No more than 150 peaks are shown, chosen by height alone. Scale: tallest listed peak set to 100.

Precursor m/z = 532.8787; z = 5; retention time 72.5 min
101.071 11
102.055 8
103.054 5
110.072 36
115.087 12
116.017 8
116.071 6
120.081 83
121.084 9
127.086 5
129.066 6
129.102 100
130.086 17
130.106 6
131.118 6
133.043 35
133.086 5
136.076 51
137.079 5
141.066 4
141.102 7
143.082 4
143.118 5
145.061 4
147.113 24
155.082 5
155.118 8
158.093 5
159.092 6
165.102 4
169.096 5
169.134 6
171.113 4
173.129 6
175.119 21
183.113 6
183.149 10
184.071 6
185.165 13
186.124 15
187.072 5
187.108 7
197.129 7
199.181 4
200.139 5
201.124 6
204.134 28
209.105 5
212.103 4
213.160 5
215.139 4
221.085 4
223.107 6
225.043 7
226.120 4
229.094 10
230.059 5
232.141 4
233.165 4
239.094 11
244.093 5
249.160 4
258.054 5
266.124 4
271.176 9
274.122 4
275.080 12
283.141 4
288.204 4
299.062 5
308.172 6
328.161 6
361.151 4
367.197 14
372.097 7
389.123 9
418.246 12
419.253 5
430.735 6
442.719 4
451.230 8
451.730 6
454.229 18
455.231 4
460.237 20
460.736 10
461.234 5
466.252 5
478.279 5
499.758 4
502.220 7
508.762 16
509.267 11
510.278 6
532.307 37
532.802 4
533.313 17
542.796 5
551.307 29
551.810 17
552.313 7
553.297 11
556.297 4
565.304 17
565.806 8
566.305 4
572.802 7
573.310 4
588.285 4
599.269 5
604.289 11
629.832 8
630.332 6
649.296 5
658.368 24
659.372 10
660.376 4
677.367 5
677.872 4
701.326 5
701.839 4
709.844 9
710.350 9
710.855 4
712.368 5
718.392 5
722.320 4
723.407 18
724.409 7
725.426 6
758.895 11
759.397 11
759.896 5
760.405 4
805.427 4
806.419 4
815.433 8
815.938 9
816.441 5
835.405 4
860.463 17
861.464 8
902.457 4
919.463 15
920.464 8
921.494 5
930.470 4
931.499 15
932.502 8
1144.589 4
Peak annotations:
  147.113 y(1) +K
  204.134 y(2) +G
  367.197 y(3) +Y
  454.229 y(4) +S
  553.297 y(5) +V
  723.407 y(7) +GI
  860.463 y(8) +H
  430.735 y(8)++
  931.499 y(9) +A
  466.252 y(9)++
  572.802 y(11)++ +NV
  629.832 y(12)++ +N
  709.844 y(13)++ +C(+57.02)
  200.139 b(2) +KA
  271.176 b(3) +A
  418.246 b(4) +F
  718.392 b(7) +KGD
  805.427 b(8) +S
  919.463 b(10) +GG
  460.237 b(10)++
  508.762 b(11)++ +P
  565.304 b(12)++ +L
  129.102 y(1)-H2O
  130.086 y(1)-NH3
  186.124 y(2)-H2O
  187.108 y(2)-NH3
  701.326 y(13)-NH3++
  183.113 b(2)-NH3
  127.086 b(3)-H2O++
  451.230 b(10)-H2O++
  499.758 b(11)-H2O++
  556.297 b(12)-H2O++
  115.087 int(AA-CO)
  143.082 int(AA)
  143.118 int(VA-CO)
  145.061 int(SG)
  155.082 int(GP)
  171.113 int(VA)
  185.165 int(IV-CO)
  209.105 int(AH)
  212.103 int(GGP)
  213.160 int(IV)
  229.094 int(NN)
  266.124 int(AHG)
  274.122 int(LC(+57.02))
  275.080 int(C(+57.02)N)
  308.172 int(VAH)
  328.161 int(NNV)
  389.123 int(C(+57.02)NN)
  110.072 imm(H)
  120.081 imm(F)
  133.043 imm(C(cam))
  136.076 imm(Y)
  121.084 imm(F) isotope
  130.106 y(1)-H2O isotope
  137.079 imm(Y) isotope
  419.253 b(4) isotope
  451.730 b(10)-H2O++ isotope
  455.231 y(4) isotope
  460.736 b(10)++ isotope
  461.234 b(10)++ 2nd isotope
  509.267 b(11)++ isotope
  565.806 b(12)++ isotope
  566.305 b(12)++ 2nd isotope
  630.332 y(12)++ isotope
  710.350 y(13)++ isotope
  710.855 y(13)++ 2nd isotope
  724.409 y(7) isotope
  861.464 y(8) isotope
  920.464 b(10) isotope
  932.502 y(9) isotope
Best hit: KAAFKGDSGGPLLC(+57.02)NNVAHGIVSYGK
Confidence: very strong
Alternative assignments: -
Modified residues: carbamidomethylation on C14 | Elemental formula: C117H186N34O35S | Calculated monoisotopic mass: 2659.3541 Da | Precursor error: +1.1 ppm | Order not shown by the fragments: K1-A2, K5-D7, N16-V17, G20-I21

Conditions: Organism(s): Homo sapiens. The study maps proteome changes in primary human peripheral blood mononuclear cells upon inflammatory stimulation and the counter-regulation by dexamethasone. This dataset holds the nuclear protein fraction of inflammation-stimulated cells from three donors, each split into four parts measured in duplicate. Conditions of this sample: material: peripheral blood mononuclear cells; treatment: inflammatory stimulation; extract: nuclear proteins; method: Q Exactive LC-MS/MS. For digestion, trypsin was used. Fragmentation was done with HCD.